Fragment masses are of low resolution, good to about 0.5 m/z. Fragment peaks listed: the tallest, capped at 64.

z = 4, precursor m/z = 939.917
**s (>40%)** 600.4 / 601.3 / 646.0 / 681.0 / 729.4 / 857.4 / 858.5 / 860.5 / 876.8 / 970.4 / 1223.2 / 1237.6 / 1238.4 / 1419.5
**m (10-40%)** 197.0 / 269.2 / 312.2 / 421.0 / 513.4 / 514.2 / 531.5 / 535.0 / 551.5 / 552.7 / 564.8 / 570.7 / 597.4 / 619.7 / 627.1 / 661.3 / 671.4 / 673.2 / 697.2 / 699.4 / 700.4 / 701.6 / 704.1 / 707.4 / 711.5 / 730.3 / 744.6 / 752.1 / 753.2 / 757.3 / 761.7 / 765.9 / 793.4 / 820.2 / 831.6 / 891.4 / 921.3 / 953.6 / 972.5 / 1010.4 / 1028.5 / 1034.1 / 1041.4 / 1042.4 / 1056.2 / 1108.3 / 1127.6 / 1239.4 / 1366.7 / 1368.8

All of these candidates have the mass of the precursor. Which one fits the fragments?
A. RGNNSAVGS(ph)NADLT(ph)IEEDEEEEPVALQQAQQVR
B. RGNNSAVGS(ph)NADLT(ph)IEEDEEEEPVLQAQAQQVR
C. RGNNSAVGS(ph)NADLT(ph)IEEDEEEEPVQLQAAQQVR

A, RGNNSAVGS(ph)NADLT(ph)IEEDEEEEPVALQQAQQVR.

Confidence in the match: good, 95%
Ions assigned: 197.0: b2-NH3; 600.4: b6; 601.3: y5; 619.7: b13-H3PO4++ or y11++; 699.4: b7; 729.4: y6; 730.3: y6 iso1; 831.6: b16-H3PO4++; 857.4: y7; 858.5: y7 iso1; 953.6: b18-H3PO4++; 970.4: y8; 1010.4: b11-H3PO4; 1041.4: y9; 1042.4: y9 iso1; 1108.3: b11; 1223.2: b12; 1237.6: y11; 1238.4: b13-H3PO4; 1239.4: b13-H3PO4 iso1; 1366.7: y12; 1368.8: y24-H3PO4++; 1419.5: b14-H3PO4